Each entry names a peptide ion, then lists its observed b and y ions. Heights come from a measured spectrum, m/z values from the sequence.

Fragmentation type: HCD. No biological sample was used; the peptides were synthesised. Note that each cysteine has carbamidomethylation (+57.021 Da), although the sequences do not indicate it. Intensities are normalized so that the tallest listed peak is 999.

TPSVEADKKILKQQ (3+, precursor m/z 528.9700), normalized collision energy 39
147.076	999	y1
199.108	906	b2
275.135	666	y2
286.140	253	b3
379.250	133	y6^2+
385.208	160	b4
403.230	853	y3
443.298	373	y7^2+
500.811	53	y8^2+
514.251	53	b5
516.314	573	y4
536.330	146	y9^2+
585.288	13	b6
591.840	107	b11^2+
600.851	226	y10^2+
629.398	413	y5
650.385	173	y11^2+
693.901	413	y12^2+
700.315	40	b7
742.428	67	y13^2+
757.493	280	y6
885.588	107	y7
1000.615	67	y8
1071.652	93	y9
1182.673	27	b11
1200.695	93	y10

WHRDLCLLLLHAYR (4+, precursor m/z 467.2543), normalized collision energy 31
175.119	150	y1
273.643	689	y4^2+
290.134	30	b6^3+
298.140	60	b4^2+
324.146	70	b2
330.185	160	y5^2+
338.182	210	y2
354.682	50	b5^2+
386.727	140	y6^2+
386.887	10	y9^3+
409.219	999	y3
434.698	150	b6^2+
443.269	140	y7^2+
486.599	10	b11^3+
491.240	330	b7^2+
499.811	90	y8^2+
514.957	170	y12^3+
546.278	929	y4
547.782	400	b8^2+
560.644	529	y13^3+
579.826	50	y9^2+
595.274	30	b4
604.324	220	b9^2+
636.368	40	y10^2+
659.362	420	y5
660.866	20	b10^2+
708.358	30	b5
772.446	190	y6
868.388	20	b6
885.531	90	y7
981.472	40	b7
998.615	30	y8
1094.556	50	b8
1207.641	20	b9

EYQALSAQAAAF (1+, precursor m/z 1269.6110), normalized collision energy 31
421.172	768	b3
492.209	999	b4
605.293	553	b5
692.325	261	b6
763.362	154	b7
891.421	230	b8
962.458	277	b9

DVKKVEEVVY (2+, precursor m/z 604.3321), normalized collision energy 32
182.081	999	y1
215.103	330	b2
281.150	759	y2
350.205	20	b6^2+
380.218	10	y3
414.727	180	b7^2+
433.237	20	y7^2+
464.261	719	b8^2+
471.293	120	b4
513.795	220	b9^2+
546.819	40	y9^2+
570.361	210	b5
699.404	180	b6
828.446	350	b7
865.467	50	y7
927.515	959	b8
993.562	60	y8
1026.583	200	b9